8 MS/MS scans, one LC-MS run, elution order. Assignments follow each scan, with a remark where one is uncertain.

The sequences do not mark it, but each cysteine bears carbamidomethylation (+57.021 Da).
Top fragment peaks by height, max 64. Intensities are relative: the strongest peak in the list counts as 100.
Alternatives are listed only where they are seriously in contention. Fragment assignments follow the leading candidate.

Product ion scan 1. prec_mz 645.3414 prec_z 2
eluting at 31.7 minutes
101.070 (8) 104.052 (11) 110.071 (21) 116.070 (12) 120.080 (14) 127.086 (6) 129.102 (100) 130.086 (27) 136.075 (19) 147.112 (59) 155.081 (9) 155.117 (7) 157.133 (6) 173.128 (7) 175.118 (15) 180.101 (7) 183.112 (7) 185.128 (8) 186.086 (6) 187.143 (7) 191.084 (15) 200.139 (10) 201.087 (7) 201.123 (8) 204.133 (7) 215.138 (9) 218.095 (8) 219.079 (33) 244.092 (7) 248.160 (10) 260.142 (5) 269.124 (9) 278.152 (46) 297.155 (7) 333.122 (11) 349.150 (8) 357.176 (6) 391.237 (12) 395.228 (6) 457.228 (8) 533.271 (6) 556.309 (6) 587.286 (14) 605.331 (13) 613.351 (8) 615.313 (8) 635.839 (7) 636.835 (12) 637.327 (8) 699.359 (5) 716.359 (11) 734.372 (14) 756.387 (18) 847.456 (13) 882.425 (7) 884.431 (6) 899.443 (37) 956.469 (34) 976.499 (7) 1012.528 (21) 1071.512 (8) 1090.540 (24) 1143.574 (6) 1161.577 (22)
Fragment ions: 147.112 -> y_1 | 278.152 -> y_2 | 391.237 -> y_3 | 605.331 -> y_5 | 734.372 -> y_6 | 847.456 -> y_7 | 976.499 -> y_8 | 1090.540 -> y_9 | 1161.577 -> y_10 | 200.139 -> b_2 | 556.309 -> b_5 | 756.387 -> b_7 | 899.443 -> b_8 | 1012.528 -> b_9 | 1143.574 -> b_10 | 129.102 -> y_1-H2O | 130.086 -> y_1-NH3 | 260.142 -> y_2-H2O | 716.359 -> y_6-H2O | 183.112 -> b_2-NH3 | 297.155 -> b_3-NH3 | 882.425 -> b_8-NH3 | 186.086 -> internal AN | 201.087 -> internal EA | 244.092 -> internal NE | 357.176 -> internal NEL | 457.228 -> internal LEAE(me) | 104.052 -> Imm-M
Proposed peptide: KANELEAE(me)IMK
Estimated confidence: 0.90

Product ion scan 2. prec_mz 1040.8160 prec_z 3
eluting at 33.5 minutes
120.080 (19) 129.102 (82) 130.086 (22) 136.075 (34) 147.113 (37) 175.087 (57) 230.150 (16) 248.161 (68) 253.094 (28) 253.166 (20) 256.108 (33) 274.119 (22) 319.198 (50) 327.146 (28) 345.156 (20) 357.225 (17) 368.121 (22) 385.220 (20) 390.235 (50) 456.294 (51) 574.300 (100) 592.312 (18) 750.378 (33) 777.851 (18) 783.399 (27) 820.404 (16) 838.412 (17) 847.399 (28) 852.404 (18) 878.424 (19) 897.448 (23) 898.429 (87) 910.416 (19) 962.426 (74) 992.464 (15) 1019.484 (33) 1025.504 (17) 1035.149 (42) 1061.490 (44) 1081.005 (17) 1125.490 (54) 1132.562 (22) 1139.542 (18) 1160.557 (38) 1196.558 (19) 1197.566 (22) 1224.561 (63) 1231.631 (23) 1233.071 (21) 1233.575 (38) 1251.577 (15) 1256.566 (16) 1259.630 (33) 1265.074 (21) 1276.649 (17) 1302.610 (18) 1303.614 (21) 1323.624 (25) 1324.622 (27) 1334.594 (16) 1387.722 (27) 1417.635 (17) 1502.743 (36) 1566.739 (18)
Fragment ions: 147.113 -> y_1 | 248.161 -> y_2 | 319.198 -> y_3 | 390.235 -> y_4 | 592.312 -> y_5 | 750.378 -> y_7 | 897.448 -> y_8 | 1025.504 -> y_9 | 1139.542 -> y_10 | 1302.610 -> y_11 | 1417.635 -> y_12 | 777.851 -> y_13²⁺ | 385.220 -> b_3 | 847.399 -> b_7 | 962.426 -> b_8 | 1125.490 -> b_9 | 1224.561 -> b_10 | 1323.624 -> b_11 | 1566.739 -> b_13 | 852.404 -> b_14²⁺ | 1265.074 -> b_21²⁺ | 129.102 -> y_1-H2O | 130.086 -> y_1-NH3 | 230.150 -> y_2-H2O | 574.300 -> y_5-H2O | 253.166 -> b_2-NH3 | 783.399 -> b_7-CH4SO | 898.429 -> b_8-CH4SO | 1061.490 -> b_9-CH4SO | 1160.557 -> b_10-CH4SO | 1259.630 -> b_11-CH4SO | 1387.722 -> b_12-CH4SO | 1502.743 -> b_13-CH4SO | 1256.566 -> b_21-NH3²⁺ | 357.225 -> a_3 | 1196.558 -> a_10 | 1019.484 -> prec-CH4SO³⁺ | 1035.149 -> prec-NH3³⁺ | 253.094 -> internal DH | 274.119 -> internal AW(ox) | 345.156 -> internal AW(ox)A | 368.121 -> internal DHD | 120.080 -> Imm-F | 136.075 -> Imm-Y | 1197.566 -> a_10 13C | 1303.614 -> y_11 13C | 1324.622 -> b_11 13C
Proposed peptide: IRDVM(ox)TDDYVVKDHDYNQFSAW(ox)AATK
Estimated confidence: 0.90

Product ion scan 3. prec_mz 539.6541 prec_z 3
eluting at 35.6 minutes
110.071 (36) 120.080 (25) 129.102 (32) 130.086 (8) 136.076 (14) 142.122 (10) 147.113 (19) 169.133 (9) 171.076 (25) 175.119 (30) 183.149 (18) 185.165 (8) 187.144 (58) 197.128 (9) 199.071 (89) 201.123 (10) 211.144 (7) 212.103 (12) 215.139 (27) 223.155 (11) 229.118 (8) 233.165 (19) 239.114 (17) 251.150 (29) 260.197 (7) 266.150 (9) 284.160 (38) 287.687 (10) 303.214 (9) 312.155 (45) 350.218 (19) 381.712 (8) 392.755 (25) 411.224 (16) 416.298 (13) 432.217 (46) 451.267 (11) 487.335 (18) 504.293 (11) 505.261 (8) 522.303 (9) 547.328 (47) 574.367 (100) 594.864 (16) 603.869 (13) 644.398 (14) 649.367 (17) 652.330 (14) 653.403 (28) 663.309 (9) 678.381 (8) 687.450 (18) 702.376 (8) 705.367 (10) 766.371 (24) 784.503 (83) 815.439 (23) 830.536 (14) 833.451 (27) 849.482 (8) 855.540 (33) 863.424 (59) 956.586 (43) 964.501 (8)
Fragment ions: 175.119 -> y_1 | 303.214 -> y_2 | 416.298 -> y_3 | 487.335 -> y_4 | 574.367 -> y_5 | 287.687 -> y_5²⁺ | 687.450 -> y_6 | 784.503 -> y_7 | 392.755 -> y_7²⁺ | 855.540 -> y_8 | 956.586 -> y_9 | 547.328 -> y_10²⁺ | 603.869 -> y_11²⁺ | 653.403 -> y_12²⁺ | 199.071 -> b_2 | 312.155 -> b_3 | 411.224 -> b_4 | 381.712 -> b_7²⁺ | 833.451 -> b_8 | 522.303 -> b_10²⁺ | 594.864 -> y_11-H2O²⁺ | 644.398 -> y_12-H2O²⁺ | 815.439 -> b_8-H2O | 171.076 -> a_2 | 284.160 -> a_3 | 183.149 -> internal PI-CO | 201.123 -> internal IS | 211.144 -> internal PI | 223.155 -> internal IH-CO | 239.114 -> internal HT | 251.150 -> internal IH | 350.218 -> internal VIH | 451.267 -> internal VIHT | 110.071 -> Imm-H
Proposed peptide: (+26)-DGIVIHTAPISALKR
Estimated confidence: 0.85

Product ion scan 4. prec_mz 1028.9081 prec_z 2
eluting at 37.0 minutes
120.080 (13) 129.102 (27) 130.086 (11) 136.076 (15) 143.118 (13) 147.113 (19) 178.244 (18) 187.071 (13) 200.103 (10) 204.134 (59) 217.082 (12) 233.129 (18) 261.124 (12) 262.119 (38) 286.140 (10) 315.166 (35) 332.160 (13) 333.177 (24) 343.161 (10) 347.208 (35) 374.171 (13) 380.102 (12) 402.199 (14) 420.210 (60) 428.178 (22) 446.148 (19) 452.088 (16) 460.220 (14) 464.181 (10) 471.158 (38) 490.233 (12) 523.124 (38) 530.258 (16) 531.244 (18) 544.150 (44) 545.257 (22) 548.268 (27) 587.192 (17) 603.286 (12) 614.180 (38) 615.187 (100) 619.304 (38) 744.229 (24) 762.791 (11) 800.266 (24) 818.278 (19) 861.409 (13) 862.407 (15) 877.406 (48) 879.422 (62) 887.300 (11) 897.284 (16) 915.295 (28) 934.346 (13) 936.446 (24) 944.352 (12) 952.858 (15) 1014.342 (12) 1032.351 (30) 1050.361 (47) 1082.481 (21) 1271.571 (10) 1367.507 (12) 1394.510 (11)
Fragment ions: 147.113 -> y_1 | 204.134 -> y_2 | 333.177 -> y_3 | 420.210 -> y_4 | 548.268 -> y_5 | 619.304 -> y_6 | 879.422 -> y_8 | 262.119 -> b_3 | 614.180 -> b_6 | 129.102 -> y_1-H2O | 130.086 -> y_1-NH3 | 315.166 -> y_3-H2O | 402.199 -> y_4-H2O | 530.258 -> y_5-H2O | 531.244 -> y_5-NH3 | 861.409 -> y_8-H2O | 332.160 -> internal PYA | 460.220 -> internal PYAQ | 464.181 -> internal EGNY | 120.080 -> Imm-F | 136.076 -> Imm-Y
Proposed peptide: FGGIDAEGNYTPYAQSEGK plus an iron(III) ion in place of three protons (+52.911 Da), site not determined
Estimated confidence: 0.90

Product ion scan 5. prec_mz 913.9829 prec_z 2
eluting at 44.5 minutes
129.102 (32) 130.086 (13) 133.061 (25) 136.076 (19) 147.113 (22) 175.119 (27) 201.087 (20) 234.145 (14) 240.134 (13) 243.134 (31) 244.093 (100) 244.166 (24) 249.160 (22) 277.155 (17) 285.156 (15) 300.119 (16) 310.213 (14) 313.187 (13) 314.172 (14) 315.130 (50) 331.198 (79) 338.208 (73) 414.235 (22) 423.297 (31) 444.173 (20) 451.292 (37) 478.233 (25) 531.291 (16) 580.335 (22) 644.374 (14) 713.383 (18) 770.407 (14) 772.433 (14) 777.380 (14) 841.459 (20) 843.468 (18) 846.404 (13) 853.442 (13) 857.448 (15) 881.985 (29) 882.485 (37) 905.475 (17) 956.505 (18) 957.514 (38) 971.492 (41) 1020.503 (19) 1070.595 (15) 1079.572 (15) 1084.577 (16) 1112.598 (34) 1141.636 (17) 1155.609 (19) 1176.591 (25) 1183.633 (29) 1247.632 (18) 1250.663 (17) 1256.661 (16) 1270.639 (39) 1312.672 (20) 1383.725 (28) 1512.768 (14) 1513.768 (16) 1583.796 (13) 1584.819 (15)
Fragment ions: 147.113 -> y_1 | 234.145 -> y_2 | 331.198 -> y_3 | 478.233 -> y_4 | 777.380 -> y_7 | 905.475 -> y_8 | 1020.503 -> y_9 | 1176.591 -> y_11 | 1247.632 -> y_12 | 338.208 -> b_3 | 451.292 -> b_4 | 580.335 -> b_5 | 1250.663 -> b_12 | 129.102 -> y_1-H2O | 130.086 -> y_1-NH3 | 313.187 -> y_3-H2O | 314.172 -> y_3-NH3 | 414.235 -> y_4-CH4SO | 713.383 -> y_7-CH4SO | 956.505 -> y_9-CH4SO | 1112.598 -> y_11-CH4SO | 1183.633 -> y_12-CH4SO | 1312.672 -> y_13-CH4SO | 1584.819 -> y_15-H2O | 310.213 -> a_3 | 423.297 -> a_4 | 881.985 -> prec-CH4SO²⁺ | 882.485 -> prec-CH4SO²⁺ 13C
Proposed peptide: (pyro)-ELLLEAGVDKAEVM(ox)PSK
Estimated confidence: 0.75

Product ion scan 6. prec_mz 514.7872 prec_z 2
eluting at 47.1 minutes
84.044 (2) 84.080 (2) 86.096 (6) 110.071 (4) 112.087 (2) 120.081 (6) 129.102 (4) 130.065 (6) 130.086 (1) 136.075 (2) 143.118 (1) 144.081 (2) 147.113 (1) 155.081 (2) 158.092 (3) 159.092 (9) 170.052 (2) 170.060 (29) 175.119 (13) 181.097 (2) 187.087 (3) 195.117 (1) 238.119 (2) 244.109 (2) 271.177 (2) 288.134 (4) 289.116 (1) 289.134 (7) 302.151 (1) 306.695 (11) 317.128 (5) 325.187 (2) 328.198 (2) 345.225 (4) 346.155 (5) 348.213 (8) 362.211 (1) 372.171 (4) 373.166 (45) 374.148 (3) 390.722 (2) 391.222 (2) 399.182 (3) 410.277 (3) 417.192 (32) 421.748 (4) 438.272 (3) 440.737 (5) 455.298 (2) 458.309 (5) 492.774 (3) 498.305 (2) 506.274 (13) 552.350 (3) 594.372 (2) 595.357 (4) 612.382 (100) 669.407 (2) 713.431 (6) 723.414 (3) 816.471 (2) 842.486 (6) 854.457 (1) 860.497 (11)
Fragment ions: no ion series assigned
Proposed peptide: unidentified

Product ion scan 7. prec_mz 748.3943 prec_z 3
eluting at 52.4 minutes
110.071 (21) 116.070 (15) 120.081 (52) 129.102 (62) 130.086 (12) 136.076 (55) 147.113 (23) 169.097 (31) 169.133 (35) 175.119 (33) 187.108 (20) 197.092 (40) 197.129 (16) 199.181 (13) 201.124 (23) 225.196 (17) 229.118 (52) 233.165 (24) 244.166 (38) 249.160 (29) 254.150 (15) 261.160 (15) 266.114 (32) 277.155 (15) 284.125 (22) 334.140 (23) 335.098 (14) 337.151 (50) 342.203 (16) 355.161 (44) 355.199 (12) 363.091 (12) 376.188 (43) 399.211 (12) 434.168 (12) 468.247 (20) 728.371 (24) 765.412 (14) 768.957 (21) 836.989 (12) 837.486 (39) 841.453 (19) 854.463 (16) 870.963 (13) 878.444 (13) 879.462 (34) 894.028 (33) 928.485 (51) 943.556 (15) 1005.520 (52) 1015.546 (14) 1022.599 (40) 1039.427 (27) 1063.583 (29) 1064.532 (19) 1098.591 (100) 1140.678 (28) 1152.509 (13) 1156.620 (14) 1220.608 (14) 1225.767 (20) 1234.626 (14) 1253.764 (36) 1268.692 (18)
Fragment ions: 175.119 -> y_1 | 399.211 -> y_3 | 728.371 -> y_6 | 841.453 -> y_7 | 928.485 -> y_8 | 1098.591 -> y_10 | 1268.692 -> y_12 | 765.412 -> y_14²⁺ | 879.462 -> y_16²⁺ | 197.092 -> b_2-H2O | 284.125 -> b_3-H2O | 355.161 -> b_4-H2O | 468.247 -> b_5-H2O | 116.070 -> a_1 | 187.108 -> a_2 | 342.203 -> internal ILD | 376.188 -> internal LDF | 434.168 -> internal DFNG | 110.071 -> Imm-H | 120.081 -> Imm-F
Proposed peptide: (ac)-TASAILDFNGIGLSLSEISHR
Estimated confidence: 0.40

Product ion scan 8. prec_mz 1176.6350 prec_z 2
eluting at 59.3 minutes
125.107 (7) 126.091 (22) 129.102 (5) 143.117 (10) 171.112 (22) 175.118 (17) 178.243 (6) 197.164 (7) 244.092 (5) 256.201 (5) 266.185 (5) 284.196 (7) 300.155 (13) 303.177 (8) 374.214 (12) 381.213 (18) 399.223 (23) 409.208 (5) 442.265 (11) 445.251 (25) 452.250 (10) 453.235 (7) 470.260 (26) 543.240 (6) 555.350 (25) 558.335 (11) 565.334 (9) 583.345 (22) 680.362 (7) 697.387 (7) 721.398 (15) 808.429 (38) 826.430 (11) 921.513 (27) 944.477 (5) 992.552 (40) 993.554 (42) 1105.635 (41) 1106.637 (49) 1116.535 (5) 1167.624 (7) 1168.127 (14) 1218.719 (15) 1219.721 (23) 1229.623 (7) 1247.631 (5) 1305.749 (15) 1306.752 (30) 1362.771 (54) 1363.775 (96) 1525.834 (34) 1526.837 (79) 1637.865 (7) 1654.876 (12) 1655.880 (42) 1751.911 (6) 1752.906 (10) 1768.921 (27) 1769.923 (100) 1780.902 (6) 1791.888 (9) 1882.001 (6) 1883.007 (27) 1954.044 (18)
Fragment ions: 175.118 -> y_1 | 303.177 -> y_2 | 374.214 -> y_3 | 445.251 -> y_4 | 558.335 -> y_5 | 721.398 -> y_6 | 808.429 -> y_7 | 921.513 -> y_8 | 992.552 -> y_9 | 1105.635 -> y_10 | 1218.719 -> y_11 | 1305.749 -> y_12 | 1362.771 -> y_13 | 1525.834 -> y_14 | 1654.876 -> y_15 | 1768.921 -> y_16 | 1882.001 -> y_17 | 1247.631 -> b_11 | 1116.535 -> b_10-H2O | 1229.623 -> b_11-H2O | 1167.624 -> prec-H2O²⁺ | 1168.127 -> prec-NH3²⁺ | 244.092 -> internal NE | 300.155 -> internal LDA | 993.554 -> y_9 13C | 1106.637 -> y_10 13C
Proposed peptide: K(carb)LDAINEYGSILALSYIAAQR
Estimated confidence: 0.40
Could also be: (carb)-KLDAINEYGSILALSYIAAQR 0.30

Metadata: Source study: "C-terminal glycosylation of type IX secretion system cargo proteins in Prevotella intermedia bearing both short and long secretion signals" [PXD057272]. Derived from Prevotella intermedia ATCC 25611 = DSM 20706. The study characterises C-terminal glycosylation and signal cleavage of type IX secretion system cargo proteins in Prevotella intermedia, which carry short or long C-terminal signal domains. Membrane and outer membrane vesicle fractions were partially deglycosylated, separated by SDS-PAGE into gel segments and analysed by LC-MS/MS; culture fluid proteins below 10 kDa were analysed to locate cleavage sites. Sample conditions: strain: ATCC 25611; medium: brain-heart infusion and tryptic soy broth with hemin, vitamin K and cysteine; time: 24 h growth. Digestion protease: trypsin. The instrument used was Orbitrap Fusion Lumos.